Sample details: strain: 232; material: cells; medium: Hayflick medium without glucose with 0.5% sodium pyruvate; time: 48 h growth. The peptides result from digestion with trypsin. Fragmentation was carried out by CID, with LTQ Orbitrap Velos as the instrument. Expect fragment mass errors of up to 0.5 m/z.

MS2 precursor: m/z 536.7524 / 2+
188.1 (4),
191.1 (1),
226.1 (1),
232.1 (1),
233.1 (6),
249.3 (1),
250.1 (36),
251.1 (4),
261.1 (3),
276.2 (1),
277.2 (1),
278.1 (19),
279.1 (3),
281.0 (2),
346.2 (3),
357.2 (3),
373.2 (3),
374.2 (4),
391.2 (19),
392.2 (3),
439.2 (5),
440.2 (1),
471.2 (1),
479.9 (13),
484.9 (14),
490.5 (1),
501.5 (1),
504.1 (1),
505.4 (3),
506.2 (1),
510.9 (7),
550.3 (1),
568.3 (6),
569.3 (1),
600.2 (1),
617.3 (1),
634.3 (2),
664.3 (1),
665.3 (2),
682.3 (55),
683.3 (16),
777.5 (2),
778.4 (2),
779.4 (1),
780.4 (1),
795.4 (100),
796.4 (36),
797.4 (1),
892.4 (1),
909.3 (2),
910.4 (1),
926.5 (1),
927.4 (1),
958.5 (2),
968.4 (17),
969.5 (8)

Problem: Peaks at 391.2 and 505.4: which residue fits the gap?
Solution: A residue mass of 114.0, that of asparagine (N), matches the observed gap of 114.2.

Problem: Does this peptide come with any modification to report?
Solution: The answer is no.

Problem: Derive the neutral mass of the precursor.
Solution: It is 1071.490 Da, since (m/z − 1.00728) × 2 gives that value.

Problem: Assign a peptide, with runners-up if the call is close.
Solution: {"NYLNEYEK": 0.99}

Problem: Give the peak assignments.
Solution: [(250.1, "a2"), (261.1, "b2-NH3"), (278.1, "b2"), (373.2, "b3-H2O"), (374.2, "b3-NH3"), (391.2, "b3"), (392.2, "b3 iso1"), (439.2, "y3"), (440.2, "y3 iso1"), (479.9, "y7 2+"), (505.4, "b4"), (506.2, "b4 iso1"), (568.3, "y4"), (569.3, "y4 iso1"), (665.3, "y5-NH3"), (682.3, "y5"), (683.3, "y5 iso1"), (778.4, "y6-NH3"), (795.4, "y6"), (796.4, "y6 iso1"), (909.3, "b7-NH3"), (910.4, "b7-NH3 iso1"), (958.5, "y7")]

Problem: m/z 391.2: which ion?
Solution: The peak at m/z 391.2 belongs to b3, i.e. the first 3 residues (NYL), charge 1+.

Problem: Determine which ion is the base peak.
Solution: The signal at m/z 795.4 is annotated y6: the last 6 residues (LNEYEK), charge 1+.

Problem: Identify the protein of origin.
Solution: Uncharacterized protein (mhp493, Q600G2, Mesomycoplasma hyopneumoniae), residues 1527 to 1534.

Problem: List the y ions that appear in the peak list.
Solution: y3, y4, y5, y6 and y7.